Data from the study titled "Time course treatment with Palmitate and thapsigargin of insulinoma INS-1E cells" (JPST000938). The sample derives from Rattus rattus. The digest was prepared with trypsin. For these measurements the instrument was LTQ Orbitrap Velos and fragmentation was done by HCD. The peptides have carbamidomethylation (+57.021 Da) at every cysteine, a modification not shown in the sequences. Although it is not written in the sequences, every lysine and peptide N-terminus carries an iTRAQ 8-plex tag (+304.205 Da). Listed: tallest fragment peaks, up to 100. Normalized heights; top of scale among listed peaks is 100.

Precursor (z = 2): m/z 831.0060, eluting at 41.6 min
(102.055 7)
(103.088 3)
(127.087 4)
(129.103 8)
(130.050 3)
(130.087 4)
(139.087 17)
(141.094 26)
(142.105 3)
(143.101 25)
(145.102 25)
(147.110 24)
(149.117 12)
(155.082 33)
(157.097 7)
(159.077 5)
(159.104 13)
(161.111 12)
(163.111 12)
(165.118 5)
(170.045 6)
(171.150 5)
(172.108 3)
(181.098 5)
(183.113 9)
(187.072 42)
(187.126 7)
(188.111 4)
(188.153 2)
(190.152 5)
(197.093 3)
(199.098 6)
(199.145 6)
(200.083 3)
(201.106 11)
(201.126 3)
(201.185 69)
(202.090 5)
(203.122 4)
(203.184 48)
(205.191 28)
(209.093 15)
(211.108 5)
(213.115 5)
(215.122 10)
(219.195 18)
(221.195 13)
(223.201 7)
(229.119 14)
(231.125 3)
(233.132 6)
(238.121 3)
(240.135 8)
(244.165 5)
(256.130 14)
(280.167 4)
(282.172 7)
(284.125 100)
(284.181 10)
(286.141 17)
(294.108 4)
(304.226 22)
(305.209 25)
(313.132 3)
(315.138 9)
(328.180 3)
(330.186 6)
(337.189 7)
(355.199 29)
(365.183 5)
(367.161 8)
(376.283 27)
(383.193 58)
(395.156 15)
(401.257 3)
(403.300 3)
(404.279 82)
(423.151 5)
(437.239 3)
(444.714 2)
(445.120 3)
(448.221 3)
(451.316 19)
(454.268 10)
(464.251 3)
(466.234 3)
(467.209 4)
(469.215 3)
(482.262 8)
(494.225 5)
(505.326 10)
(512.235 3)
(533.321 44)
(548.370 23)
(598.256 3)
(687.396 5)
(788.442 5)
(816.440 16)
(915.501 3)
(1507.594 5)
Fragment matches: y1 (451.316) | y2 (548.370) | b1 (404.279) | b2 (533.321) | b4 (687.396) | b5 (816.440) | b6 (915.501) | a1 (376.283) | a2 (505.326) | a5 (788.442) | imm. E (102.055) | intact tag (305.209)
Call: VEPGEVVVPK, probability 0.99
Precursor mass error: -2.8 ppm | Backbone bonds with an ion: 7 of 9 | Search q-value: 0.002 | Residues the ladder does not order: P3-G4